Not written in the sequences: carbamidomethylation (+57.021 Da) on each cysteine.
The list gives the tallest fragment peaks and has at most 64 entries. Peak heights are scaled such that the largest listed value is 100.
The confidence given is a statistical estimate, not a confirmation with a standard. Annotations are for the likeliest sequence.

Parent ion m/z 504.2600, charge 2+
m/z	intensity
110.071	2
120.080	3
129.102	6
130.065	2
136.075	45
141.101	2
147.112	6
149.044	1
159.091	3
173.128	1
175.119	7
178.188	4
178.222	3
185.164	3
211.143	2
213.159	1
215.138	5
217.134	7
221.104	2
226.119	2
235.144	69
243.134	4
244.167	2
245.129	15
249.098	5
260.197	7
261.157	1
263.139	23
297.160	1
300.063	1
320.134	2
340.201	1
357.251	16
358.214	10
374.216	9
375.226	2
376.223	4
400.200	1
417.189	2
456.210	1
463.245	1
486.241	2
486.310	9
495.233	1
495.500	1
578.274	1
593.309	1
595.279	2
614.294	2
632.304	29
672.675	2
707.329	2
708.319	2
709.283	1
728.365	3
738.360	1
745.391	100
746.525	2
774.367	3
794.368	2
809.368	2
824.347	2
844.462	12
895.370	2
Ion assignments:
Y immonium: 136.075
y1: 175.119
int. VL-CO: 185.164
int. VL: 213.159
int. LE-CO: 215.138
a2: 235.144
int. LE: 243.134
b2-H2O: 245.129
b2: 263.139
b3-H2O: 358.214
y3: 374.216
b3: 376.223
y5-H2O: 614.294
y5: 632.304
y6-NH3: 728.365
y6: 745.391
y7: 844.462
Best match: YVLEEAQR
Confidence in the match: 0.99
Mods: none
Monoisotopic mass: 1006.5084 Da
Precursor error: -2.9 ppm
Intensity explained: 72%
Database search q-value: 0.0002
Source protein: Oxysterol-binding protein-related protein 8 (OSBPL8, Q9BZF1)
Position in protein: 707-714
Taxon: Homo sapiens
Precursor neutral mass: 1006.505 Da

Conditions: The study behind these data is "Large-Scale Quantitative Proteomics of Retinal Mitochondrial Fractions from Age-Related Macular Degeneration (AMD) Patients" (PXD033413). Origin (species): Homo sapiens. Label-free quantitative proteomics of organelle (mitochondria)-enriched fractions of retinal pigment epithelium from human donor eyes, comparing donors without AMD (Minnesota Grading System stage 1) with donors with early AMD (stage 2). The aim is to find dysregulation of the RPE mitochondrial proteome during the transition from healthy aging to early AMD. Sample details: material: retinal pigment epithelium, organelle-enriched fraction; clinical group: no AMD (Minnesota Grading System stage 1). The sample was digested using trypsin. Measured on Orbitrap Fusion Lumos.